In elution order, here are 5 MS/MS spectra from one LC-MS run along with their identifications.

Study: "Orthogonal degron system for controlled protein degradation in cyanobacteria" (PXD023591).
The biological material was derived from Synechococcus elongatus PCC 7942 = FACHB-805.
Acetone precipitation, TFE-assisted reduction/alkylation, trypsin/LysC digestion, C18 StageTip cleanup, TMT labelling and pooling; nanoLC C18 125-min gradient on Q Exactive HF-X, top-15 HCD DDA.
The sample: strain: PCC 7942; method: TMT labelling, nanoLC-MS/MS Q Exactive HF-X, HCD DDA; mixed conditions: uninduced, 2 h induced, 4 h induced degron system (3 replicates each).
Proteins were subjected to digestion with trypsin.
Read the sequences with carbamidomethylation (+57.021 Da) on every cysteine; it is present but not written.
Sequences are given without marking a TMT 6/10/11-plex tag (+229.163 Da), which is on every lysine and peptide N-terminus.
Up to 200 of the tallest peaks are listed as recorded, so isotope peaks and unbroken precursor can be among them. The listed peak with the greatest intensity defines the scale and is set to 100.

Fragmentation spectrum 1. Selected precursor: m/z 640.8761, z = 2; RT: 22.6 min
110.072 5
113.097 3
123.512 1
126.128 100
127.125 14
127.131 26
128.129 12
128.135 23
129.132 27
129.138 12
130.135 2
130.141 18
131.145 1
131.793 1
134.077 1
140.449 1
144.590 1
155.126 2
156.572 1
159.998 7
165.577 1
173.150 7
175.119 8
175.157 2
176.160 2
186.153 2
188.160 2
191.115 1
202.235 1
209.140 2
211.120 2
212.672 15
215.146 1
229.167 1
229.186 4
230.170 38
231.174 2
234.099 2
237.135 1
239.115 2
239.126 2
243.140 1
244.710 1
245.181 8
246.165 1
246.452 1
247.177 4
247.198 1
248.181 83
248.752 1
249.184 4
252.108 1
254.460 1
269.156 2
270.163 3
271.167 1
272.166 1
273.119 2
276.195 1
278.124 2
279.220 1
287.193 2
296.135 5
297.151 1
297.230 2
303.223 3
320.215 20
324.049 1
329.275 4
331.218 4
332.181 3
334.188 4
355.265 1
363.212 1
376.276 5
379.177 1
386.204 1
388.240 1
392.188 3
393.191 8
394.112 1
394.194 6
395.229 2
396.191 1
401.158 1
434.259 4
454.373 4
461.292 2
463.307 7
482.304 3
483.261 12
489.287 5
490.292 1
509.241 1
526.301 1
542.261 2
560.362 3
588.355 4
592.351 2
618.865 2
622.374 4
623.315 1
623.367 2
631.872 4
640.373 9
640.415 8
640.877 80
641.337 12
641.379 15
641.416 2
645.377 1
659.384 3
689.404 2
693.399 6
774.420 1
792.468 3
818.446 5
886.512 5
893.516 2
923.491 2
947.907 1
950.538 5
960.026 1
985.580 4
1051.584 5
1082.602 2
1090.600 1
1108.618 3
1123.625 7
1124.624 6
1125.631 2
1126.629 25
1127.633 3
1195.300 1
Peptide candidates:
1) TGTVTESK	highly likely
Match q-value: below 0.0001
Measured neutral mass: 1279.738 Da
Assignments: 376.276 [y1], 463.307 [y2], 592.351 [y3], 693.399 [y4], 792.468 [y5], 893.516 [y6], 950.538 [y7], 331.218 [b1], 388.240 [b2], 489.287 [b3], 588.355 [b4], 689.404 [b5], 818.446 [b6], 303.223 [a1], 461.292 [a3], 560.362 [a4], 631.872 [parent-H2O²⁺], 640.877 [parent²⁺], 230.170 [intact tag], 126.128 [tag reporter], 127.125 [tag reporter], 127.131 [tag reporter], 128.129 [tag reporter], 128.135 [tag reporter], 129.132 [tag reporter], 129.138 [tag reporter], 130.135 [tag reporter], 130.141 [tag reporter], 131.145 [tag reporter], 231.174 [intact tag isotope], 490.292 [b3 isotope], 641.379 [parent²⁺ isotope]

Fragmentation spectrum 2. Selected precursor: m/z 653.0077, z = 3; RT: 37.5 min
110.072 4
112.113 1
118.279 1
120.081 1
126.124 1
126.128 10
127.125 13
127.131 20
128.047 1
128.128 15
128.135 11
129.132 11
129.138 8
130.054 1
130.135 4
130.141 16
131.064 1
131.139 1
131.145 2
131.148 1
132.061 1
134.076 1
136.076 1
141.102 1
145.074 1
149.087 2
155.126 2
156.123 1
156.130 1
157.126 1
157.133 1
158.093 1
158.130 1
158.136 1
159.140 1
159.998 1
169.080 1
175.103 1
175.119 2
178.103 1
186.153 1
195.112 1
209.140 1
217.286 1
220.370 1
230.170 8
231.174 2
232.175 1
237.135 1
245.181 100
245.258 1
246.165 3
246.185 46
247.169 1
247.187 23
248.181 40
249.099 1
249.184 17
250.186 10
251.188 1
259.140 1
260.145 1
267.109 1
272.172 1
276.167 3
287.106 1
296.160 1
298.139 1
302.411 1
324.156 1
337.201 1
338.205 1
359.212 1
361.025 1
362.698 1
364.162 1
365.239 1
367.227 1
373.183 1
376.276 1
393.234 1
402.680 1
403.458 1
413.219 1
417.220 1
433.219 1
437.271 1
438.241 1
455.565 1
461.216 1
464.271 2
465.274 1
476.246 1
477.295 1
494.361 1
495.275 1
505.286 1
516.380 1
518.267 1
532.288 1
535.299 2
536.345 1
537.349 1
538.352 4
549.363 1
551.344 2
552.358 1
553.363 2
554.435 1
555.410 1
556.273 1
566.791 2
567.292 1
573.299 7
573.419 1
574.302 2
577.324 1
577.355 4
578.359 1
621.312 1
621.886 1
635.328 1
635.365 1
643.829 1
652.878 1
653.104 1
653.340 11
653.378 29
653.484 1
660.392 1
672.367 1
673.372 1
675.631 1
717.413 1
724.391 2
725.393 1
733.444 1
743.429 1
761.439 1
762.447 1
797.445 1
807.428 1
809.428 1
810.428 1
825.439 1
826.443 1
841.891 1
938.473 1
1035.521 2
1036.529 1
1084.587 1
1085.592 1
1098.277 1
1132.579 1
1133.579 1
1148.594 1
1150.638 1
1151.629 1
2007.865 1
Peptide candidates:
1) YALM(ox)TPPEHVPAETR	highly likely
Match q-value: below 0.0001
Measured neutral mass: 1956.001 Da
Assignments: 175.119 [y1], 276.167 [y2], 476.246 [y4], 573.299 [y5], 672.367 [y6], 809.428 [y7], 938.473 [y8], 1035.521 [y9], 518.267 [y9²⁺], 1132.579 [y10], 566.791 [y10²⁺], 393.234 [b1], 464.271 [b2], 577.355 [b3], 724.391 [b4], 825.439 [b5], 1148.594 [b8], 158.093 [y1-NH3], 259.140 [y2-NH3], 556.273 [y5-NH3], 660.392 [b4-CH4SO], 761.439 [b5-CH4SO], 807.428 [b5-H2O], 1084.587 [b8-CH4SO], 365.239 [a1], 549.363 [a3], 797.445 [a5], 110.072 [imm H], 136.076 [imm Y], 230.170 [intact tag], 126.124 [tag reporter], 126.128 [tag reporter], 127.125 [tag reporter], 127.131 [tag reporter], 128.128 [tag reporter], 128.135 [tag reporter], 129.132 [tag reporter], 129.138 [tag reporter], 130.135 [tag reporter], 130.141 [tag reporter], 131.139 [tag reporter], 131.145 [tag reporter], 131.148 [tag reporter], 231.174 [intact tag isotope], 465.274 [b2 isotope], 567.292 [y10²⁺ isotope], 574.302 [y5 isotope], 578.359 [b3 isotope], 673.372 [y6 isotope], 725.393 [b4 isotope], 762.447 [b5-CH4SO isotope], 810.428 [y7 isotope], 826.443 [b5 isotope], 1036.529 [y9 isotope], 1085.592 [b8-CH4SO isotope], 1133.579 [y10 isotope]

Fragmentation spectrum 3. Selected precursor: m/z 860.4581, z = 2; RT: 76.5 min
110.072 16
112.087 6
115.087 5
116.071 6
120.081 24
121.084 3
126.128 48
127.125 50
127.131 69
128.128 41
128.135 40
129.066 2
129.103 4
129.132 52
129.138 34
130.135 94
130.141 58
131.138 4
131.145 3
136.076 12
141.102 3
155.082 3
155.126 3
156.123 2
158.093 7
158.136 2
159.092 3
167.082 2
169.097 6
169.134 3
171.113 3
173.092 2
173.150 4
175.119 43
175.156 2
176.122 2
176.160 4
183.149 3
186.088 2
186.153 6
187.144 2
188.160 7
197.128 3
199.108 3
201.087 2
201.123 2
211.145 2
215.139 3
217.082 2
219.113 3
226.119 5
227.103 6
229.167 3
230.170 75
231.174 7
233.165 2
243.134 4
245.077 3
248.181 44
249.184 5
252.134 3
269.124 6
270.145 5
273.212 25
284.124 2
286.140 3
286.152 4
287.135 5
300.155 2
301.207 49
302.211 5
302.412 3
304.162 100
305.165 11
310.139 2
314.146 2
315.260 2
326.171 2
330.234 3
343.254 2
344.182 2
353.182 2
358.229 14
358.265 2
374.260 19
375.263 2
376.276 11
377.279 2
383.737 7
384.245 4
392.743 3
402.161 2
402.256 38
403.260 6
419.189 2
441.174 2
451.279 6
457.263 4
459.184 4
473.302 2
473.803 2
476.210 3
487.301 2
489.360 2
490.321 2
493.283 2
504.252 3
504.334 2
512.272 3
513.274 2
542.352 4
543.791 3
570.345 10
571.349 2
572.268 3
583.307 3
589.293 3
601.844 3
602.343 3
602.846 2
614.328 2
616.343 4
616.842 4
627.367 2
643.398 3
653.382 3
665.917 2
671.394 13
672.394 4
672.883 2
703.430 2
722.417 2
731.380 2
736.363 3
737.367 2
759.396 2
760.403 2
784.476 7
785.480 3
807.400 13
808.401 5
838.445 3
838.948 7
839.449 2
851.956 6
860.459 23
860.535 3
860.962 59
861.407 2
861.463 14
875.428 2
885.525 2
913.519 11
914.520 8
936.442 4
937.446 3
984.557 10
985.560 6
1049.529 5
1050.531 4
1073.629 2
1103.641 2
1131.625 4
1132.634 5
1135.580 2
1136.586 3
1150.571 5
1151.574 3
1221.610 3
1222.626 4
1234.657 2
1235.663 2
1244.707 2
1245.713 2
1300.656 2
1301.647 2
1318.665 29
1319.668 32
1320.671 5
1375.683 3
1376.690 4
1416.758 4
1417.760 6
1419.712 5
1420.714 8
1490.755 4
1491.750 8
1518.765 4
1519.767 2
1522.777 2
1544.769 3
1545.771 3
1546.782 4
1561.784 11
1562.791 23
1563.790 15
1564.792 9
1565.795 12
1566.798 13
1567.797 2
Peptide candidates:
1) ATPATLEAFLGDER	almost certain
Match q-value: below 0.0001
Measured neutral mass: 1718.902 Da
Assignments: 175.119 [y1], 304.162 [y2], 419.189 [y3], 476.210 [y4], 589.293 [y5], 736.363 [y6], 807.400 [y7], 936.442 [y8], 1049.529 [y9], 1150.571 [y10], 1221.610 [y11], 1318.665 [y12], 1419.712 [y13], 301.207 [b1], 402.256 [b2], 570.345 [b4], 671.394 [b5], 784.476 [b6], 913.519 [b7], 984.557 [b8], 1131.625 [b9], 1244.707 [b10], 1416.758 [b12], 158.093 [y1-NH3], 286.152 [y2-H2O], 287.135 [y2-NH3], 402.161 [y3-NH3], 459.184 [y4-NH3], 572.268 [y5-NH3], 1300.656 [y12-H2O], 384.245 [b2-H2O], 653.382 [b5-H2O], 273.212 [a1], 374.260 [a2], 542.352 [a4], 643.398 [a5], 885.525 [a7], 860.459 [parent²⁺], 141.102 [internal PA-CO], 155.082 [internal AT-H2O], 169.097 [internal PA], 171.113 [internal LG], 173.092 [internal AT], 187.144 [internal TL-CO], 197.128 [internal TL-H2O], 199.108 [internal TP], 201.087 [internal EA], 215.139 [internal TL], 217.082 [internal DE-CO], 219.113 [internal AF], 243.134 [internal LE], 245.077 [internal DE], 252.134 [internal TPA-H2O], 270.145 [internal TPA], 286.140 [internal LGD], 326.171 [internal TLE-H2O], 344.182 [internal TLE], 512.272 [internal PATLE], 583.307 [internal PATLEA], 112.087 [imm R-NH3], 120.081 [imm F], 230.170 [intact tag], 126.128 [tag reporter], 127.125 [tag reporter], 127.131 [tag reporter], 128.128 [tag reporter], 128.135 [tag reporter], 129.132 [tag reporter], 129.138 [tag reporter], 130.135 [tag reporter], 130.141 [tag reporter], 131.138 [tag reporter], 131.145 [tag reporter], 121.084 [imm F isotope], 176.122 [y1 isotope], 231.174 [intact tag isotope], 302.211 [b1 isotope], 305.165 [y2 isotope], 375.263 [a2 isotope], 403.260 [b2 isotope], 513.274 [internal PATLE isotope], 571.349 [b4 isotope], 672.394 [b5 isotope], 737.367 [y6 isotope], 785.480 [b6 isotope], 808.401 [y7 isotope], 914.520 [b7 isotope], 937.446 [y8 isotope], 985.560 [b8 isotope], 1050.531 [y9 isotope], 1132.634 [b9 isotope], 1151.574 [y10 isotope], 1245.713 [b10 isotope], 1319.668 [y12 isotope], 1320.671 [y12 2nd isotope], 1417.760 [b12 isotope], 1420.714 [y13 isotope]

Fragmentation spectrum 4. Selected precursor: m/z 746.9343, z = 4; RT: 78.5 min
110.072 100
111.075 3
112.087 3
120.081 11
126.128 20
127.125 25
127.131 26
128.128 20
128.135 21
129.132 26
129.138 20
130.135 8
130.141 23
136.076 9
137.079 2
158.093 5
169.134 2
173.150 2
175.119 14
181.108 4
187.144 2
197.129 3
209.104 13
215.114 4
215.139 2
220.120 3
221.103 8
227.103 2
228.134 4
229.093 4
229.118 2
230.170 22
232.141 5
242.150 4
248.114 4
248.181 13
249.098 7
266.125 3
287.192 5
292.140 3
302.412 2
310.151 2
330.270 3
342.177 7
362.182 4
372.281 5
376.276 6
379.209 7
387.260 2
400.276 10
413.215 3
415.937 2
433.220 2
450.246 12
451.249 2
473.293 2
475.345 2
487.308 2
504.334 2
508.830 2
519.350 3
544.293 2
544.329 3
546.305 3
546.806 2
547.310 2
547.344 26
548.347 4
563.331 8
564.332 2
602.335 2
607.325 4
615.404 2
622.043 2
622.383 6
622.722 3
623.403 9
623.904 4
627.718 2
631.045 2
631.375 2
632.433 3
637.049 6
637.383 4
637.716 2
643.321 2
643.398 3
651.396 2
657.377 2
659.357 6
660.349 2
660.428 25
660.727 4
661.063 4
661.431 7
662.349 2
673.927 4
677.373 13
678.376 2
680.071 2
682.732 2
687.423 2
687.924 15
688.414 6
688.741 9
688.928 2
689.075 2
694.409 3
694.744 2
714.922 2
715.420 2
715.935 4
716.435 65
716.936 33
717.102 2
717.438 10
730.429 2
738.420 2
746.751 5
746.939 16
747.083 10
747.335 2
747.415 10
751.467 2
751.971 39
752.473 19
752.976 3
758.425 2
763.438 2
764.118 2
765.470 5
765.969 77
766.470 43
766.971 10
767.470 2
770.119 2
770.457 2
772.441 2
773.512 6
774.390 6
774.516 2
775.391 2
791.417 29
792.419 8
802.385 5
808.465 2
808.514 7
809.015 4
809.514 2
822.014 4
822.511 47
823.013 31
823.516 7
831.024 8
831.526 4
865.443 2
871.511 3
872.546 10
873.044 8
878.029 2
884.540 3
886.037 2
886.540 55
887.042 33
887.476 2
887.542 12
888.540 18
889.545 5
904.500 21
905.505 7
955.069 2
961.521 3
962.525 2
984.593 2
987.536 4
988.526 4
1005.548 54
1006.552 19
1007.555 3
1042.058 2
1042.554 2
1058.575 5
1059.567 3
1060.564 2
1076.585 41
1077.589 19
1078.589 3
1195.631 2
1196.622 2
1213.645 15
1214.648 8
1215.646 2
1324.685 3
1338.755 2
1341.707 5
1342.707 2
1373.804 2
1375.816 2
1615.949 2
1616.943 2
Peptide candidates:
1) GLFIIDKEGVIQHATINNLAFGR	almost certain
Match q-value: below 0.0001
Measured neutral mass: 2983.708 Da
Assignments: 175.119 [y1], 232.141 [y2], 379.209 [y3], 450.246 [y4], 563.331 [y5], 677.373 [y6], 791.417 [y7], 904.500 [y8], 1005.548 [y9], 1076.585 [y10], 1213.645 [y11], 607.325 [y11²⁺], 1341.707 [y12], 287.192 [b1], 400.276 [b2], 547.344 [b3], 660.428 [b4], 773.512 [b5], 888.540 [b6], 623.403 [b7²⁺], 687.924 [b8²⁺], 716.435 [b9²⁺], 765.969 [b10²⁺], 822.511 [b11²⁺], 886.540 [b12²⁺], 955.069 [b13²⁺], 637.049 [b13³⁺], 660.727 [b14³⁺], 694.409 [b15³⁺], 770.119 [b17³⁺], 158.093 [y1-NH3], 215.114 [y2-NH3], 362.182 [y3-NH3], 433.220 [y4-NH3], 546.305 [y5-NH3], 660.349 [y6-NH3], 774.390 [y7-NH3], 887.476 [y8-NH3], 987.536 [y9-H2O], 988.526 [y9-NH3], 1058.575 [y10-H2O], 1195.631 [y11-H2O], 1324.685 [y12-NH3], 662.349 [y12-H2O²⁺], 878.029 [b12-NH3²⁺], 372.281 [a2], 519.350 [a3], 632.433 [a4], 181.108 [internal HA-CO], 187.144 [internal TI-CO], 197.129 [internal TI-H2O], 209.104 [internal HA], 215.139 [internal TI], 228.134 [internal IN], 229.093 [internal NN], 229.118 [internal ID], 242.150 [internal IQ], 266.125 [internal QH], 292.140 [internal HAT-H2O], 310.151 [internal HAT], 342.177 [internal INN], 413.215 [internal NNLA], 473.293 [internal DK], 487.308 [internal KE], 544.329 [internal KEG], 602.335 [internal DKE], 643.398 [internal KEGV], 659.357 [internal DKEG], 715.420 [internal IDKE], 110.072 [imm H], 112.087 [imm R-NH3], 120.081 [imm F], 230.170 [intact tag], 126.128 [tag reporter], 127.125 [tag reporter], 127.131 [tag reporter], 128.128 [tag reporter], 128.135 [tag reporter], 129.132 [tag reporter], 129.138 [tag reporter], 130.135 [tag reporter], 130.141 [tag reporter], 111.075 [imm H isotope], 451.249 [y4 isotope], 547.310 [y5-NH3 isotope], 548.347 [b3 isotope], 564.332 [y5 isotope], 623.904 [b7²⁺ isotope], 637.383 [b13³⁺ isotope], 637.716 [b13³⁺ 2nd isotope], 661.063 [b14³⁺ isotope], 661.431 [b4 isotope], 678.376 [y6 isotope], 694.744 [b15³⁺ isotope], 716.936 [b9²⁺ isotope], 717.438 [b9²⁺ 2nd isotope], 766.470 [b10²⁺ isotope], 766.971 [b10²⁺ 2nd isotope], 767.470 [b10²⁺ 3rd isotope], 770.457 [b17³⁺ isotope], 774.516 [b5 isotope], 775.391 [y7-NH3 isotope], 792.419 [y7 isotope], 823.013 [b11²⁺ isotope], 823.516 [b11²⁺ 2nd isotope], 887.042 [b12²⁺ isotope], 887.542 [b12²⁺ 2nd isotope], 889.545 [b6 isotope], 905.505 [y8 isotope], 1006.552 [y9 isotope], 1007.555 [y9 2nd isotope], 1077.589 [y10 isotope], 1078.589 [y10 2nd isotope], 1214.648 [y11 isotope], 1215.646 [y11 2nd isotope], 1342.707 [y12 isotope]

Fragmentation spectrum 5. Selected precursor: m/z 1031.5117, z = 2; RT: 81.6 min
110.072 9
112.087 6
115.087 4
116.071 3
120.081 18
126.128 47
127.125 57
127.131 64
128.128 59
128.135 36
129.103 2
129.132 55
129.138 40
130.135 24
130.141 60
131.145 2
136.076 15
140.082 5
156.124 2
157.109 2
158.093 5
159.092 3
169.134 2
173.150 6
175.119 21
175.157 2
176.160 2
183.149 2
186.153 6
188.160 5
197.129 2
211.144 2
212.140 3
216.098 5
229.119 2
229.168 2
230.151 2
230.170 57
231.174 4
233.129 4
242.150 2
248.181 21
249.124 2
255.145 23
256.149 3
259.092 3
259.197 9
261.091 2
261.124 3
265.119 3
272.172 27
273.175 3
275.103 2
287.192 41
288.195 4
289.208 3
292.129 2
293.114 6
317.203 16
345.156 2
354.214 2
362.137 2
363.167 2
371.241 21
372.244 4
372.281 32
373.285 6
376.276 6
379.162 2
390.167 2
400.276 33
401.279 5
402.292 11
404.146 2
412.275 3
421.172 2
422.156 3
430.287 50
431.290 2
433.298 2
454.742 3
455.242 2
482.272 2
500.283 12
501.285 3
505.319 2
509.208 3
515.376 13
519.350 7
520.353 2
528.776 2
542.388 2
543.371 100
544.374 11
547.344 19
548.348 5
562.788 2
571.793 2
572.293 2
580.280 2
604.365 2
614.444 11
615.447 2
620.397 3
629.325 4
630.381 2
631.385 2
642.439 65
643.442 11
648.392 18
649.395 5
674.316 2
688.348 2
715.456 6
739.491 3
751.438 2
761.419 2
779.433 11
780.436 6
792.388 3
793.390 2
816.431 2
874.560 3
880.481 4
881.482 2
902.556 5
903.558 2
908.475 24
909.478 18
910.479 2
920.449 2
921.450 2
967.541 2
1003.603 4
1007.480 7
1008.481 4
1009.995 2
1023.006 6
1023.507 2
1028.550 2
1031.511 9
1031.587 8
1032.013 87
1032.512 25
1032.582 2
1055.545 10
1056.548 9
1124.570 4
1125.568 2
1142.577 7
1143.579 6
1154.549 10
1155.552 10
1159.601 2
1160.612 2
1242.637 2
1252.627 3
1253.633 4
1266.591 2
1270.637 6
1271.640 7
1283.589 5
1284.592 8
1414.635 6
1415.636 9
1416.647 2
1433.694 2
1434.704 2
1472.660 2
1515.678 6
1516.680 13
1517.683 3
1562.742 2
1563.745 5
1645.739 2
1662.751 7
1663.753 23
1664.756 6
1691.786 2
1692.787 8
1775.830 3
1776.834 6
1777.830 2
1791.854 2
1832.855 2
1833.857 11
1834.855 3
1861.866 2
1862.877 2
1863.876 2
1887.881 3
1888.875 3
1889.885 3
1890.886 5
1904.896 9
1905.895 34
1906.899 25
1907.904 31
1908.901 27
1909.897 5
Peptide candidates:
1) GIFTMEFSQYEEVPR	almost certain
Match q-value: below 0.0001
Measured neutral mass: 2061.009 Da
Assignments: 175.119 [y1], 272.172 [y2], 371.241 [y3], 500.283 [y4], 629.325 [y5], 792.388 [y6], 920.449 [y7], 1007.480 [y8], 1154.549 [y9], 1283.589 [y10], 1414.635 [y11], 1515.678 [y12], 1662.751 [y13], 1775.830 [y14], 287.192 [b1], 400.276 [b2], 547.344 [b3], 648.392 [b4], 779.433 [b5], 908.475 [b6], 1055.545 [b7], 1142.577 [b8], 1270.637 [b9], 1433.694 [b10], 1562.742 [b11], 1691.786 [b12], 157.109 [y1-H2O], 158.093 [y1-NH3], 255.145 [y2-NH3], 354.214 [y3-NH3], 482.272 [y4-H2O], 630.381 [b4-H2O], 761.419 [b5-H2O], 1124.570 [b8-H2O], 1252.627 [b9-H2O], 259.197 [a1], 372.281 [a2], 519.350 [a3], 620.397 [a4], 751.438 [a5], 880.481 [a6], 1242.637 [a9], 1023.006 [parent-NH3²⁺], 1031.511 [parent²⁺], 169.134 [internal VP-CO], 197.129 [internal VP], 216.098 [internal SQ], 229.119 [internal EV], 249.124 [internal FT], 259.092 [internal EE], 261.091 [internal ME], 265.119 [internal YE-CO], 275.103 [internal YE-H2O], 292.129 [internal QY], 293.114 [internal YE], 345.156 [internal FSQ-H2O], 362.137 [internal TME], 363.167 [internal FSQ], 379.162 [internal SQY], 404.146 [internal YEE-H2O], 421.172 [internal QYE], 422.156 [internal YEE], 509.208 [internal FTME], 112.087 [imm R-NH3], 120.081 [imm F], 136.076 [imm Y], 230.170 [intact tag], 126.128 [tag reporter], 127.125 [tag reporter], 127.131 [tag reporter], 128.128 [tag reporter], 128.135 [tag reporter], 129.132 [tag reporter], 129.138 [tag reporter], 130.135 [tag reporter], 130.141 [tag reporter], 131.145 [tag reporter], 231.174 [intact tag isotope], 256.149 [y2-NH3 isotope], 273.175 [y2 isotope], 288.195 [b1 isotope], 372.244 [y3 isotope], 373.285 [a2 isotope], 401.279 [b2 isotope], 501.285 [y4 isotope], 520.353 [a3 isotope], 548.348 [b3 isotope], 649.395 [b4 isotope], 780.436 [b5 isotope], 793.390 [y6 isotope], 881.482 [a6 isotope], 909.478 [b6 isotope], 910.479 [b6 2nd isotope], 921.450 [y7 isotope], 1008.481 [y8 isotope], 1023.507 [parent-NH3²⁺ isotope], 1056.548 [b7 isotope], 1125.568 [b8-H2O isotope], 1143.579 [b8 isotope], 1155.552 [y9 isotope], 1253.633 [b9-H2O isotope], 1271.640 [b9 isotope], 1415.636 [y11 isotope], 1416.647 [y11 2nd isotope], 1434.704 [b10 isotope], 1563.745 [b11 isotope], 1776.834 [y14 isotope], 1777.830 [y14 2nd isotope]